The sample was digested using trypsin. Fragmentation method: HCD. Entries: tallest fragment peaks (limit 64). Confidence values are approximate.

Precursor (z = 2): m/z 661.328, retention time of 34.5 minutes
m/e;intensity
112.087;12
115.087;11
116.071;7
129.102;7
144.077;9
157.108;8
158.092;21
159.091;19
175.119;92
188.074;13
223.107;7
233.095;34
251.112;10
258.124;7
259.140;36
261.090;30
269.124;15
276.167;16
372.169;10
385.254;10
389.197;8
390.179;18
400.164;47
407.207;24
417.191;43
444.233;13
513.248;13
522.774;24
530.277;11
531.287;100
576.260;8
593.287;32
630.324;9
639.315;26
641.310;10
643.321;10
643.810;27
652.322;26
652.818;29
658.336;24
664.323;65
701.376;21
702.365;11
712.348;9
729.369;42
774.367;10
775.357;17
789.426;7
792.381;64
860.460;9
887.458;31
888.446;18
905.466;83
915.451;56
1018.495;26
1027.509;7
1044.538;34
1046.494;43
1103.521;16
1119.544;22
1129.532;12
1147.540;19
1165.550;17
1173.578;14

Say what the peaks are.
y(1) +R = 175.119, y(2) +T = 276.167, y(3) +M = 407.207, y(4) +W = 593.287, y(5) +A = 664.323, y(6) +Q = 792.381, y(7) +L = 905.466, y(8) 2+ +R = 531.287, b(2) +ME = 261.090, b(3) +R = 417.191, b(4) +L = 530.277, b(5) +Q = 658.336, b(6) +A = 729.369, b(7) +W = 915.451, b(8) +M = 1046.494, b(9) +T = 1147.540, y(1)-H2O = 157.108, y(1)-NH3 = 158.092, y(2)-NH3 = 259.140, y(3)-NH3 = 390.179, y(4)-NH3 = 576.260, y(6)-H2O = 774.367, y(6)-NH3 = 775.357, y(7)-H2O = 887.458, y(7)-NH3 = 888.446, y(7)-H2O 2+ = 444.233, y(8)-NH3 = 1044.538, y(8)-NH3 2+ = 522.774, y(9)-NH3 = 1173.578, b(3)-NH3 = 400.164, b(4)-NH3 = 513.248, b(5)-NH3 = 641.310, b(6)-NH3 = 712.348, b(9)-H2O = 1129.532, a(2) = 233.095, a(3) = 389.197, a(6) = 701.376, a(8) = 1018.495, a(9) = 1119.544, p-H2O 2+ = 652.322, p-NH3 2+ = 652.818, int(AW) = 258.124, immonium R-NH3 = 112.087, immonium W = 159.091

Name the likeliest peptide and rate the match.
MERLQAWMTR
Assignment confidence: firm

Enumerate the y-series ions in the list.
y1, y2, y3, y4, y5, y6, y7 and y8.

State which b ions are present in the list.
b2, b3, b4, b5, b6, b7, b8 and b9.

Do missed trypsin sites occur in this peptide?
Yes, 1; the enzyme did not cut after R3.

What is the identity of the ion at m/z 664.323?
The ion y(5) accounts for m/z 664.323: the last 5 residues (AWMTR), charge 1+.